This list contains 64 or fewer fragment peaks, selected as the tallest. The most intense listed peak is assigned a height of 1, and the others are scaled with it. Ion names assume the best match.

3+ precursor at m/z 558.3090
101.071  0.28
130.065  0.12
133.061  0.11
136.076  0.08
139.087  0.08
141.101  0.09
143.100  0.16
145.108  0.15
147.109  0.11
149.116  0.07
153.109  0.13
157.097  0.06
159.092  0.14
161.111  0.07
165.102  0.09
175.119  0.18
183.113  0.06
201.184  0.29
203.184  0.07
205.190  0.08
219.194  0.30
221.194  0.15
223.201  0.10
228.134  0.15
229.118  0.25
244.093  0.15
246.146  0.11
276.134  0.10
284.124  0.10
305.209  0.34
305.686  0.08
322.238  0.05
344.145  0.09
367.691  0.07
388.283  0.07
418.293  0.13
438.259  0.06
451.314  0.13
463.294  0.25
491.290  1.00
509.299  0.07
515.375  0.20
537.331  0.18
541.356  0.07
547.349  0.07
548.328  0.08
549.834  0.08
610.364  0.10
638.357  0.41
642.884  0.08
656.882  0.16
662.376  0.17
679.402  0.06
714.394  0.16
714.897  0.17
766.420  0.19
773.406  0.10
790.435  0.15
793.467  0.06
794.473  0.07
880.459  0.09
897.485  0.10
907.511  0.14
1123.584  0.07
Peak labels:
imm Q 101.071
imm W 159.092
y2-H2O+ 228.134
y2-NH3+ 229.118
y2+ 246.146
tag ion 305.209
y3-NH3+ 344.145
a1+ 463.294
b1+ 491.290
a2+ 610.364
b2+ 638.357
b5++ 656.882
int. NK(+304.21)D 662.376
b6++ 714.394
b6++ isotope 714.897
b3+ 766.420
int. QNK(+304.21)D 790.435
y4+ 793.467
b4+ 880.459
y5+ 907.511
Call: (+304.21)-WFQNK(+304.21)DQV
Est. probability: 99%
Modified residues: an iTRAQ 8-plex tag on the N-terminus and an iTRAQ 8-plex tag on K5; Chemical formula: C63[13C]14H117N19[15N]2O20; Mass error: -8.5 ppm; Share of listed intensity explained: 48%; Cleavages seen: 6 of 7; Protein match: Uncharacterized protein (PTTT1_LOCUS9680, A0A8J9SXW6); Residues whose order the peaks leave open: Q7-V8

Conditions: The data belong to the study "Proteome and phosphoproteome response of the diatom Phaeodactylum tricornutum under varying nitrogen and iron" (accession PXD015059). Organism of origin: Phaeodactylum tricornutum. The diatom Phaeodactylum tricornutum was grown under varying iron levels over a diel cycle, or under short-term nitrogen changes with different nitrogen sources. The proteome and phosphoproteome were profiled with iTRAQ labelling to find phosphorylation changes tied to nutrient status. Conditions of this sample: material: cells. The peptides result from digestion with trypsin. Analysis was carried out on LTQ Orbitrap Velos.